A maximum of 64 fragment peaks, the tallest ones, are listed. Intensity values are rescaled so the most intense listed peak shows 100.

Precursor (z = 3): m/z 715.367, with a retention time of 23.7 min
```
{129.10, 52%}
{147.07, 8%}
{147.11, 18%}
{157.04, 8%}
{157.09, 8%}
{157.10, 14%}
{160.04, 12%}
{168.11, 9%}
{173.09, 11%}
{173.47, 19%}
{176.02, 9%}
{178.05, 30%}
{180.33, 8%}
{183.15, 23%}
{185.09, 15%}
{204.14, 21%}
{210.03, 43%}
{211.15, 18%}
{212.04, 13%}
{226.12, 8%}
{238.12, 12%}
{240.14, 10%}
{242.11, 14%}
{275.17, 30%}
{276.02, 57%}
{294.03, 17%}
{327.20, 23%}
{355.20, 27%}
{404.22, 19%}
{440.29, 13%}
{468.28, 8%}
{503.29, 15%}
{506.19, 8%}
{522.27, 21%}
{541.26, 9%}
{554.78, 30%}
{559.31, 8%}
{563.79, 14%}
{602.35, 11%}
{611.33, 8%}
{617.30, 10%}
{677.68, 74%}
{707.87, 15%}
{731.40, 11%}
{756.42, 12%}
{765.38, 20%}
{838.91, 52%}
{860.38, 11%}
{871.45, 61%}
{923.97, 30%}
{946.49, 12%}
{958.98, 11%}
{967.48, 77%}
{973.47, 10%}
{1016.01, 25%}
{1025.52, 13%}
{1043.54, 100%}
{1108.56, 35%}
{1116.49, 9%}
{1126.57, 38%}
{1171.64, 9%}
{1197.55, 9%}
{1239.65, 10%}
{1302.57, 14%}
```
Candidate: LPSGIFDNEKPSQEVVEAGK
Confidence: 0.99
Could also be: nothing close
Molecular formula: C94H150N24O33; Calculated mass: 2143.0797 Da; Explained intensity: 61%; Bond coverage: 17 of 19; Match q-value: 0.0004; Order not shown by the fragments: N8-E9, S12-Q13
Ion assignments:
```
{129.10, 52%} y1-18
{147.07, 8%} none
{147.11, 18%} y1
{157.04, 8%} none
{157.09, 8%} none
{157.10, 14%} internal-PS-28
{160.04, 12%} none
{168.11, 9%} none
{173.09, 11%} none
{173.47, 19%} none
{176.02, 9%} none
{178.05, 30%} none
{180.33, 8%} none
{183.15, 23%} a2
{185.09, 15%} internal-PS
{204.14, 21%} y2
{210.03, 43%} none
{211.15, 18%} b2
{212.04, 13%} none
{226.12, 8%} none
{238.12, 12%} none
{240.14, 10%} none
{242.11, 14%} internal-PSG
{275.17, 30%} y3
{276.02, 57%} none
{294.03, 17%} none
{327.20, 23%} a4
{355.20, 27%} b4
{404.22, 19%} y4
{440.29, 13%} a5
{468.28, 8%} b5
{503.29, 15%} y5
{506.19, 8%} internal-FDNE
{522.27, 21%} y10^2+
{541.26, 9%} internal-PSQEV
{554.78, 30%} none
{559.31, 8%} none
{563.79, 14%} none
{602.35, 11%} y6
{611.33, 8%} none
{617.30, 10%} internal-PSGIFD
{677.68, 74%} y19^3+
{707.87, 15%} y13^2+
{731.40, 11%} y7
{756.42, 12%} none
{765.38, 20%} y14^2+
{838.91, 52%} y15^2+
{860.38, 11%} none
{871.45, 61%} none
{923.97, 30%} y17^2+
{946.49, 12%} y9
{958.98, 11%} y18-17^2+
{967.48, 77%} y18^2+
{973.47, 10%} b9
{1016.01, 25%} y19^2+
{1025.52, 13%} y10-18
{1043.54, 100%} y10
{1108.56, 35%} none
{1116.49, 9%} none
{1126.57, 38%} none
{1171.64, 9%} y11
{1197.55, 9%} none
{1239.65, 10%} none
{1302.57, 14%} none
```

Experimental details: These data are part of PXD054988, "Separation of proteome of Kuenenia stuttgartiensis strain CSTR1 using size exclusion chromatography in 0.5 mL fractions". Biological source: Candidatus Kuenenia stuttgartensis. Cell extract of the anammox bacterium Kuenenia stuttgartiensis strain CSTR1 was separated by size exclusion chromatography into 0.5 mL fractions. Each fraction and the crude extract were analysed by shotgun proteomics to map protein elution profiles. Cleaved with trypsin. Spectra were recorded on Orbitrap Fusion using HCD fragmentation.